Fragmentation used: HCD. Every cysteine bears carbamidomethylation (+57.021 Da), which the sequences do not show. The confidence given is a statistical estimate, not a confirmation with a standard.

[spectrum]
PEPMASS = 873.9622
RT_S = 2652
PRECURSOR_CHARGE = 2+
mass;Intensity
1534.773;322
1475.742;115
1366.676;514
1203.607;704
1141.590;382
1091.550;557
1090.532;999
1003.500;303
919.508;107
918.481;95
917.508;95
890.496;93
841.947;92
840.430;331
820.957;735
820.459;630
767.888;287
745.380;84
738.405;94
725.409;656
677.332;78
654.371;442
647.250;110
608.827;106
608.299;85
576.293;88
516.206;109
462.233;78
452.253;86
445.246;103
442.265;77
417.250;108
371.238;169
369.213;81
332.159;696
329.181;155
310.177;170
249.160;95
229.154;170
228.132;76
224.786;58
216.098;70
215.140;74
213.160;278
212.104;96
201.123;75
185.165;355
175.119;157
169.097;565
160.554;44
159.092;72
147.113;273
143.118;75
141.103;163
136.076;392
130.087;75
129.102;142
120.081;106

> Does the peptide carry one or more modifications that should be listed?
Nope.

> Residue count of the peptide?
Length: 15 residues.

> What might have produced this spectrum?
VLPAYLSYDAPWPVR
Probability: 99%
Other contenders: nothing close

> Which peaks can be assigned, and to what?
y1 (175.119), y3 (371.238), y5 (654.371), y6 (725.409), y7 (840.430), y8 (1003.500), y9 (1090.532), y10 (1203.607), y11 (1366.676), y13 (1534.773), y13(2+) (767.888), b2 (213.160), a2 (185.165), internal-PA-28 (141.103), internal-PA (169.097), internal-LS (201.123), internal-PAY (332.159), internal-LPAY (445.246), imm Y (136.076), imm W (159.092)

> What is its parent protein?
Cleavage and polyadenylation specificity factor subunit 1 (CPSF1, Q10570), residues 1000 to 1014.

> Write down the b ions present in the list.
b2.